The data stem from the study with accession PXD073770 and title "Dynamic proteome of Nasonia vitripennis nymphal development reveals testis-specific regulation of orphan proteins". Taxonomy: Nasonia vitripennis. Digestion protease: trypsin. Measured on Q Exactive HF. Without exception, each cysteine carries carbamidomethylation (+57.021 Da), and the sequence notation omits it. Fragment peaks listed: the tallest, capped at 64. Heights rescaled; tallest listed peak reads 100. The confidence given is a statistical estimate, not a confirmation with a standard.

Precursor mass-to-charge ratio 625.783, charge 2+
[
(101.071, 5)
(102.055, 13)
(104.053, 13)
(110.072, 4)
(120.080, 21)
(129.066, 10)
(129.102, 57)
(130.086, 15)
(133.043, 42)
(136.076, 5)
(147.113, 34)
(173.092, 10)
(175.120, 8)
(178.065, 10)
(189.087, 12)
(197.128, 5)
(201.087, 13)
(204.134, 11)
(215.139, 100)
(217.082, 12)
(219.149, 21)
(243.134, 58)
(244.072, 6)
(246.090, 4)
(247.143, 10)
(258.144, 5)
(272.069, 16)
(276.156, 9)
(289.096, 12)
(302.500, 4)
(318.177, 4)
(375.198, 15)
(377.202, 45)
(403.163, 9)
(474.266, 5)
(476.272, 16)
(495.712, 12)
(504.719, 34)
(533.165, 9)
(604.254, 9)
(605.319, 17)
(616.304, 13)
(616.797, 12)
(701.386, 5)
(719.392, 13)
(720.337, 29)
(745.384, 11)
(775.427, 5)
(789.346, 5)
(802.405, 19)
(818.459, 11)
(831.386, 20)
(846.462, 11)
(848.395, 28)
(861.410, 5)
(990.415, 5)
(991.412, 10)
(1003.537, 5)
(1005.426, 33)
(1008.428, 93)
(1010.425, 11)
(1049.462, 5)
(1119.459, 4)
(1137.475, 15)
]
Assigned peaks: [(147.113, "y1 +K"), (276.156, "y2 +E"), (377.202, "y3 +T"), (476.272, "y4 +V"), (605.319, "y5 +E"), (720.337, "y6 +D"), (848.395, "y7 +Q"), (1008.428, "y8 +C"), (504.719, "y8++"), (1137.475, "y9 +E"), (243.134, "b2 +LE"), (403.163, "b3 +C"), (129.102, "y1-H2O"), (130.086, "y1-NH3"), (258.144, "y2-H2O"), (990.415, "y8-H2O"), (991.412, "y8-NH3"), (495.712, "y8-H2O++"), (1119.459, "y9-H2O"), (215.139, "a2"), (289.096, "internal CQ"), (533.165, "internal ECQD"), (101.071, "imm(Q)"), (102.055, "imm(E)"), (133.043, "imm(C(cam))")]
Leading candidate: LECQDEVTEK, high
PTMs: only the fixed ones
Bonds covered: 9 of 9
From protein: DNA replication licensing factor MCM6 (A0A7M7GD68)
Location: 626-635
Neutral mass: 1249.551 Da
Stretches of unproven order: none